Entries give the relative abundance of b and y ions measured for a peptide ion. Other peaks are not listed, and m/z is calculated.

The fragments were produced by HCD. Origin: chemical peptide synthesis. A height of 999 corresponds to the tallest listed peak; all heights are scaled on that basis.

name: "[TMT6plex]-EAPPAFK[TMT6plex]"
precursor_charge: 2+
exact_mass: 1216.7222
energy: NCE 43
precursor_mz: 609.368
peakList:
  - [346.22, 80, "y4++"]
  - [359.21, 999, "b1"]
  - [376.28, 350, "y1"]
  - [394.75, 60, "y5++"]
  - [430.25, 440, "b2"]
  - [523.34, 290, "y2"]
  - [527.30, 140, "b3"]
  - [594.38, 150, "y3"]
  - [691.43, 370, "y4"]
  - [695.39, 60, "b5"]
  - [788.49, 400, "y5"]
  - [842.46, 20, "b6"]
  - [859.52, 90, "y6"]

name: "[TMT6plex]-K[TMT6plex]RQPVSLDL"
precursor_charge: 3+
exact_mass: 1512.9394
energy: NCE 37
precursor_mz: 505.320
peakList:
  - [132.10, 415, "y1"]
  - [247.13, 396, "y2"]
  - [372.27, 151, "b2++"]
  - [436.30, 113, "b3++"]
  - [484.82, 57, "b4++"]
  - [534.36, 264, "b5++"]
  - [577.87, 999, "b6++"]
  - [634.42, 226, "b7++"]
  - [691.93, 961, "b8++"]
  - [1154.74, 19, "b6"]

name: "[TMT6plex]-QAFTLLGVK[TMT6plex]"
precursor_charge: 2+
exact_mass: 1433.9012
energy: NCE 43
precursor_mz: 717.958
peakList:
  - [358.23, 999, "b1"]
  - [376.28, 669, "y1"]
  - [429.27, 539, "b2"]
  - [475.34, 130, "y2"]
  - [532.37, 420, "y3"]
  - [576.33, 280, "b3"]
  - [645.45, 190, "y4"]
  - [677.38, 330, "b4"]
  - [758.53, 80, "y5"]
  - [790.47, 180, "b5"]
  - [859.58, 70, "y6"]
  - [903.55, 90, "b6"]
  - [960.57, 80, "b7"]
  - [1006.65, 30, "y7"]
  - [1059.64, 20, "b8"]
  - [1077.69, 40, "y8"]